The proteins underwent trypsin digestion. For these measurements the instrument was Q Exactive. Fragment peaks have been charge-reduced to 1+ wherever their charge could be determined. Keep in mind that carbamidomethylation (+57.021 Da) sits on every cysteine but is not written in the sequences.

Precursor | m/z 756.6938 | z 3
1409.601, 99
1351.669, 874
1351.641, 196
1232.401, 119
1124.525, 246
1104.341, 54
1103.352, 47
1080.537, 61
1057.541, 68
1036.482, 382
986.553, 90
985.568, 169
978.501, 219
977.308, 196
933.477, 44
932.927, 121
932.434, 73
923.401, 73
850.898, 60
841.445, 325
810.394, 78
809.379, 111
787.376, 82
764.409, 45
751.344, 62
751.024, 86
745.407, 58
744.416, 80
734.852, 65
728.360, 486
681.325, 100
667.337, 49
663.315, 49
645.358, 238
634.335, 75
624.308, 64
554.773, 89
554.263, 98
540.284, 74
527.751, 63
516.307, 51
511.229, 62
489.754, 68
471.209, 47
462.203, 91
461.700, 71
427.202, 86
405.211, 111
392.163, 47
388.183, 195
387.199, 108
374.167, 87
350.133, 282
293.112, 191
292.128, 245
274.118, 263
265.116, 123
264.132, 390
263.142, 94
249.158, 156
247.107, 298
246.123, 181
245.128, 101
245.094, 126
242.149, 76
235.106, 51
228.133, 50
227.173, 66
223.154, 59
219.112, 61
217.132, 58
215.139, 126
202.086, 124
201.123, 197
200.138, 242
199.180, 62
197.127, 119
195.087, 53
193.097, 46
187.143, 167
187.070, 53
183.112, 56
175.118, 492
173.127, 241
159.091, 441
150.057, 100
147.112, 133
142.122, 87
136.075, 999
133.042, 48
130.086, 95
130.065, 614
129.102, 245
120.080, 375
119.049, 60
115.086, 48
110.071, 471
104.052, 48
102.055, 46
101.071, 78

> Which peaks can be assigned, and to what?
mz,ion
175.118,y1
427.202,y3
540.284,y4
728.360,y6
841.445,y7
978.501,y8
489.754,y8^2+
1351.669,y11
850.898,y14^2+
932.434,y15^2+
292.128,b2
405.211,b3
667.337,y11-18^2+
274.118,b2-18
387.199,b3-18
388.183,b3-17
1409.601,b11-18
101.071,a1
264.132,a2
751.024,parent-17^3+
173.127,internal-SI-28
183.112,internal-SI-18
187.070,internal-EG
187.143,internal-IT-28
197.127,internal-IT-18
201.123,internal-SI
215.139,internal-IT
217.132,internal-PF-28
245.128,internal-PF
265.116,internal-YE-28
293.112,internal-YE
350.133,internal-YEG
374.167,internal-PFE
511.229,internal-PFEH
624.308,internal-PFEHI
102.055,imm E
110.071,imm H
120.080,imm F
136.075,imm Y

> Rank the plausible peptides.
  QYIYEGYPFEHITSIHDR: 99%

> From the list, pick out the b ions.
b2 and b3.

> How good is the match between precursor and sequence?
The calculated m/z comes out at 756.6955, for an error of -2.3 ppm.

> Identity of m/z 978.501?
m/z 978.501 is y8: the last 8 residues (HITSIHDR), charge 1+.

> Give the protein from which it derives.
Dck1 protein (DASC09_011730, A0AAV5QGG1, Saccharomycopsis crataegensis), residues 1564 to 1581.